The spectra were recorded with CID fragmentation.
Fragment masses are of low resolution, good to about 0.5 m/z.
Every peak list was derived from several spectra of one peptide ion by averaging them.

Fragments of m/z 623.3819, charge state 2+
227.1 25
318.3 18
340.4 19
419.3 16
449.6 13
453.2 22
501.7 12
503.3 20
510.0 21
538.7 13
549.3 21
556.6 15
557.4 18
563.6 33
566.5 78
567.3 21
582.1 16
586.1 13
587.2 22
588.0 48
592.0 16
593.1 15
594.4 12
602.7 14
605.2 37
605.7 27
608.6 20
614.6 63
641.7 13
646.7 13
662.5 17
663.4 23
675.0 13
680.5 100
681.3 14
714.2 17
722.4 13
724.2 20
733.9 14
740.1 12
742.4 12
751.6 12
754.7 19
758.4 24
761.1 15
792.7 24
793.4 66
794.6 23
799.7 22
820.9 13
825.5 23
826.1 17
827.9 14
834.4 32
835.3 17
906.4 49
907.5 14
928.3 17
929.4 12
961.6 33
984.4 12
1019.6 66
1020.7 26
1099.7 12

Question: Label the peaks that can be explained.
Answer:
  227.1 b2+
  318.3 y3+
  340.4 b3+
  419.3 y4+
  453.2 b4+
  566.5 y5+ or b5+
  614.6 p-H2O++
  662.5 b6-H2O+
  663.4 b6-NH3+ or y6-NH3+
  680.5 b6+ or y6+
  793.4 y7+
  794.6 y7+ 13C
  906.4 y8+
  907.5 y8+ 13C
  1019.6 y9+
  1020.7 y9+ 13C
  1099.7 b10+

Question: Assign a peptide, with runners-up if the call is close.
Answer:
1. LIILLNFTGNK (0.99)

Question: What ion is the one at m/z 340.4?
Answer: At m/z 340.4: b3+, corresponding to the first 3 residues (LII), charge 1+.